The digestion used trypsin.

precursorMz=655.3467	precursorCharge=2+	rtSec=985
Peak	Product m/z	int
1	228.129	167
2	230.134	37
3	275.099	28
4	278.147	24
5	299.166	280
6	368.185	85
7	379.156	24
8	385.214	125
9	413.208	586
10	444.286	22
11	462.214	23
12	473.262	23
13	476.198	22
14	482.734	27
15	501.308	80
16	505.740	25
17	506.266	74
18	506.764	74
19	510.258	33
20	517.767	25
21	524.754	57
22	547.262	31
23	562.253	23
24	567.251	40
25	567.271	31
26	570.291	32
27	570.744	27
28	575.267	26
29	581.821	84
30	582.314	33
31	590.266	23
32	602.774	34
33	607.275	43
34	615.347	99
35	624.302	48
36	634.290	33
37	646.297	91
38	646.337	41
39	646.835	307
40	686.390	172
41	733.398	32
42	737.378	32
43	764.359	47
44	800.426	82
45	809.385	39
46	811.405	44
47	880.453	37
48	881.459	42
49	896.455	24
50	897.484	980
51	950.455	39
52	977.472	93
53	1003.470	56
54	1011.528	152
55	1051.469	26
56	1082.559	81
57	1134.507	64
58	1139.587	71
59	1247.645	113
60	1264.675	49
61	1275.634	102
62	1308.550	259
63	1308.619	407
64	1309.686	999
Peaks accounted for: 444.286 y4 | 501.308 y5 +G | 615.347 y6 +N | 686.390 y7 +A | 800.426 y8 +N | 897.484 y9 +P | 1011.528 y10 +N | 506.266 y10(2+) | 1082.559 y11 +A | 1139.587 y12 +G | 570.291 y12(2+) | 228.129 b2 +[Carbamidomethyl]-IG | 299.166 b3 +A | 413.208 b4 +N | 510.258 b5 +P | 624.302 b6 +N | 809.385 b8 +AN | 880.453 y9-NH3 | 607.275 b6-NH3 | 385.214 a4 | 646.337 precursor-H2O(2+) | 646.835 precursor-NH3(2+) | 1309.686 precursor | 506.764 y10(2+) M+1
Ranked matches: {"[Carbamidomethyl]-IGANPNANGGVIR": "90%"}
Formula: C54H92N20O18; Theoretical neutral mass: 1308.6898 Da; Intensity explained: 67%; Measured neutral mass: 1308.679 Da; Residues whose order the peaks leave open: G10-R13